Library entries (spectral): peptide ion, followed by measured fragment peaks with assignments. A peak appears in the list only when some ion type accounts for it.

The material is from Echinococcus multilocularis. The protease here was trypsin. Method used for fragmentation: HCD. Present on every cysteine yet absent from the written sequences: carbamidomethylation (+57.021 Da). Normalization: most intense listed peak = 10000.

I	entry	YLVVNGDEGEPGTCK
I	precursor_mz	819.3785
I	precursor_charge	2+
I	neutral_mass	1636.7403
  Peak m/z        int        ion
  1361.599        648        y13
  1262.529       1489        y12
  1163.460       2089        y11
  1146.437        505     y11-17
  1049.421       1764        y10
   992.407        446         y9
   877.371        807         y8
   859.360        472      y8-18
   748.331       1003         y7
   562.266      10000         y5
   544.254       1327      y5-18
   416.161        570 PGTC internal
   408.191        457         y3
   376.223       2595         b3
   307.144        944         y2
   277.155       8794         b2
   249.160       6636         a2
   213.160        381 LV internal
   199.144        619 VV internal
   171.149       1039 VV-28 internal
   147.113        509         y1
   136.076       3455     imm. Y
   129.103        758      y1-18
Reliability: firm, 99%

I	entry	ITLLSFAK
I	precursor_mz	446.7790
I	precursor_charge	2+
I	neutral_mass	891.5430
  Peak m/z        int        ion
   779.466        515         y7
   678.417        812         y6
   565.334        840         y5
   452.250        999         y4
   365.219        690         y3
   227.176        427 LL internal
   218.150        879         y2
   215.139       1240         b2
   200.139        619      y2-18
   199.181        454 LL-28 internal
   197.129        723      b2-18
   187.144       2615         a2
   147.113        903         y1
   130.087        458      y1-17
   129.102       1049      y1-18
   120.081       1523     imm. F
    86.097      10000   imm. L/I
    84.081        839  imm. K-17
Reliability: firm, 99%